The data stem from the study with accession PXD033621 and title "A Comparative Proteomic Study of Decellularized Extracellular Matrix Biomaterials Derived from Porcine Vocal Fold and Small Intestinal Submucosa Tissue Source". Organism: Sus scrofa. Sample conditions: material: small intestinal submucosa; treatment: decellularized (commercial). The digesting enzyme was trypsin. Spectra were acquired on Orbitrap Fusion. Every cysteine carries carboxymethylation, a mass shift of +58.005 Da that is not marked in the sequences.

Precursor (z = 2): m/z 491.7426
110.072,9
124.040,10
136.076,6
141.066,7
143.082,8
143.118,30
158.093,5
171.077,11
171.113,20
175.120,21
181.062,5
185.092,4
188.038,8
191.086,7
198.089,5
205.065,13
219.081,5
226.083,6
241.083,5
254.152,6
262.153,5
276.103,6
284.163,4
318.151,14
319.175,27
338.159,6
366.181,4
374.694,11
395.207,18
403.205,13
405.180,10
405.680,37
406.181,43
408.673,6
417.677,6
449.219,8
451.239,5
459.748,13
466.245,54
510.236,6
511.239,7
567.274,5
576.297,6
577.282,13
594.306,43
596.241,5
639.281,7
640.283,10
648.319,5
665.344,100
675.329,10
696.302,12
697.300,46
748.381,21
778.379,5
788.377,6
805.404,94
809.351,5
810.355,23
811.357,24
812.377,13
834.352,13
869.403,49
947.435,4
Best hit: IGM(+15.99)AQFGSR
Confidence: 0.99
Chemical formula: C41H67N13O13S
Precursor error: +0.5 ppm
Matched intensity: 57%
Bonds covered: 8 of 8
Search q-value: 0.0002
Order taken from the database: none
Explained peaks:
110.072,9 <unknown>
124.040,10 <unknown>
136.076,6 <unknown>
141.066,7 <unknown>
143.082,8 <unknown>
143.118,30 <a2>
158.093,5 <y1-NH3>
171.077,11 <unknown>
171.113,20 <b2>
175.120,21 <y1>
181.062,5 <unknown>
185.092,4 <unknown>
188.038,8 <unknown>
191.086,7 <int. M(+15.99)A-CO>
198.089,5 <unknown>
205.065,13 <int. GM(+15.99)>
219.081,5 <int. M(+15.99)A>
226.083,6 <unknown>
241.083,5 <unknown>
254.152,6 <b3-CH4SO>
262.153,5 <y2>
276.103,6 <int. GM(+15.99)A>
284.163,4 <unknown>
318.151,14 <b3>
319.175,27 <y3>
338.159,6 <unknown>
366.181,4 <unknown>
374.694,11 <unknown>
395.207,18 <unknown>
403.205,13 <unknown>
405.180,10 <unknown>
405.680,37 <unknown>
406.181,43 <unknown>
408.673,6 <unknown>
417.677,6 <unknown>
449.219,8 <y4-NH3>
451.239,5 <unknown>
459.748,13 <parent-CH4SO++>
466.245,54 <y4>
510.236,6 <unknown>
511.239,7 <unknown>
567.274,5 <unknown>
576.297,6 <y5-H2O>
577.282,13 <y5-NH3>
594.306,43 <y5>
596.241,5 <unknown>
639.281,7 <unknown>
640.283,10 <unknown>
648.319,5 <y6-NH3>
665.344,100 <y6>
675.329,10 <unknown>
696.302,12 <unknown>
697.300,46 <unknown>
748.381,21 <y7-CH4SO>
778.379,5 <unknown>
788.377,6 <unknown>
805.404,94 <y8-CH4SO>
809.351,5 <unknown>
810.355,23 <unknown>
811.357,24 <unknown>
812.377,13 <y7>
834.352,13 <unknown>
869.403,49 <y8>
947.435,4 <unknown>